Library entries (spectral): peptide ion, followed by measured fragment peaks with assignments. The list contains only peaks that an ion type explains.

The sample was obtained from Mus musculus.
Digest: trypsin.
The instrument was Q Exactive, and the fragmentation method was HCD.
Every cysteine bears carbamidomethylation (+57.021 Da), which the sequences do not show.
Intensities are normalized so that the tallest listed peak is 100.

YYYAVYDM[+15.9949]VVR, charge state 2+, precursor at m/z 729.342
136.075 100 imm. Y
175.118 15 y1
207.112 7 int. YA-CO
235.107 11 int. YA
274.187 3 y2
299.138 67 a2
327.133 38 b2
334.175 4 int. YAV
398.170 7 int. YYA
456.292 13 y4-CH4SO
490.196 10 b3
520.290 5 y4
561.233 3 b4
571.319 6 y5-CH4SO
635.317 5 y5
734.381 21 y6-CH4SO
798.380 17 y6
833.450 17 y7-CH4SO
897.448 11 y7
904.486 21 y8-CH4SO
968.484 11 y8
1067.550 26 y9-CH4SO
1131.548 11 y9
ID confidence: 0.99

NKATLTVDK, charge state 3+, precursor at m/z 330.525
72.081 32 imm. V
74.061 36 y1²⁺
84.081 50 imm. K-NH3
86.097 100 imm. L/I
129.102 54 y1-H2O
130.086 21 y1-NH3
147.112 39 y1
173.128 24 int. TV-CO
201.123 12 int. TV
226.118 36 b2-NH3
244.129 8 y2-H2O
245.113 6 y2-NH3
262.139 59 y2
314.181 9 b3
361.208 20 y3
397.219 17 b4-H2O
415.229 10 b4
462.256 19 y4
ID confidence: 0.99

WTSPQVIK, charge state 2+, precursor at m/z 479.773
70.066 82 imm. P
72.081 40 imm. V
84.045 14 imm. Q-NH3
84.081 31 imm. K-NH3
86.097 100 imm. L/I
129.102 30 y1-H2O
130.086 18 y1-NH3
147.112 38 y1
159.091 72 imm. W
200.139 10 int. QV-CO
226.118 17 int. PQ
228.134 10 int. QV
260.197 13 y2
325.187 12 int. PQV
412.218 9 int. SPQV
584.375 16 y5
671.408 17 y6
772.456 11 y7
ID confidence: 0.99

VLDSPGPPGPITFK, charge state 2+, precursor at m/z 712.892
120.081 16 imm. F
127.086 10 int. PG-CO
129.102 28 y1-H2O
130.086 10 y1-NH3
147.112 20 y1
155.081 25 int. PG
185.164 100 a2
197.128 12 int. IT-H2O
203.066 21 int. DS
213.159 54 b2
215.138 10 int. IT
229.117 11 int. LD
294.180 12 y2
316.150 14 int. LDS
328.186 36 b3
395.228 17 y3
415.217 15 b4
428.749 55 y8²⁺
462.270 9 int. PPGPI
505.786 28 y10²⁺
605.366 14 y5
662.387 13 y6
759.438 45 y7
856.491 84 y8
913.512 53 y9
1010.565 95 y10
1097.598 16 y11
1212.624 29 y12
ID confidence: 0.99